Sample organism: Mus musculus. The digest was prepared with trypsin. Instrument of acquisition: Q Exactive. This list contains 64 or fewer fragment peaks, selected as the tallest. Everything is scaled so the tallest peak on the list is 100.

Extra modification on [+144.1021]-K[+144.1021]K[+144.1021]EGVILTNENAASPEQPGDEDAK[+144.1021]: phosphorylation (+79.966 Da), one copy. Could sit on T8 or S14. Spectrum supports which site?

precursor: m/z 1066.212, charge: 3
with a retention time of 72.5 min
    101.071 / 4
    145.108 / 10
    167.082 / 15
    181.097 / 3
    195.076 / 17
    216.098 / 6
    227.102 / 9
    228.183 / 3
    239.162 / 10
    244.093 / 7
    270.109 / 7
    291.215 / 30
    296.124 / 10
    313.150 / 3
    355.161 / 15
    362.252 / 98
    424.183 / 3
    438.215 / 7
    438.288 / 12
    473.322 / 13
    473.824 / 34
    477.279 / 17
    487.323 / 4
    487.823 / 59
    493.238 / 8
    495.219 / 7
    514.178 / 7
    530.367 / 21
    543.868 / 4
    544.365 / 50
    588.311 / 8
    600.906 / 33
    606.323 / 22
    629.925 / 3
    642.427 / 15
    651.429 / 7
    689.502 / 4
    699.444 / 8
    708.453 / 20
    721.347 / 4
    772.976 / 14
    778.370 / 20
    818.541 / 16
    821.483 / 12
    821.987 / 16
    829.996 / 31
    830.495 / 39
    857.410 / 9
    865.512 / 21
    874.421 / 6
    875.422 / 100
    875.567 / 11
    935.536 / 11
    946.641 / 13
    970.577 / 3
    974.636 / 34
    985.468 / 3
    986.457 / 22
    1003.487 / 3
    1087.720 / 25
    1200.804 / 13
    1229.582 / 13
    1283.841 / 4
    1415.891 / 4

The site is S14, that is, [+144.1021]-K[+144.1021]K[+144.1021]EGVILTNENAAS[+79.9663]PEQPGDEDAK[+144.1021]. Localization to S14 is in line with b9++ at 708.453, b11++ at 829.996 and b12++ at 865.512; localization to T8 is not.

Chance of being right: 99%
Peak annotations:
immonium Q 101.07
intact tag 145.11
int. TN 216.10
int. PE 227.10
int. NE 244.09
int. PGD 270.11
y1+ 291.22
int. PEQ 355.16
y2+ 362.25
y7++ 438.22
b4++ 438.29
y3+ 477.28
b5++ 487.82
y8-H2O++ 493.24
int. PGDED 514.18
b6++ 544.37
y4-H2O+ 588.31
b7++ 600.91
y4+ 606.32
b8-H2O++ 642.43
b8++ 651.43
b2+ 689.50
b9-H2O++ 699.44
b9++ 708.45
y5+ 721.35
b10++ 772.98
y6+ 778.37
b3+ 818.54
b11-NH3++ 821.48
b11-NH3++ iso1 821.99
b11++ 830.00
b11++ iso1 830.50
y7-H2O+ 857.41
b12++ 865.51
y7+ 875.42
b4+ 875.57
b14-H3PO4++ 935.54
a5+ 946.64
b5+ 974.64
y8-H2O+ 985.47
y8-NH3+ 986.46
y8+ 1003.49
b6+ 1087.72
b7+ 1200.80
y10+ 1229.58
b8-H2O+ 1283.84
b9+ 1415.89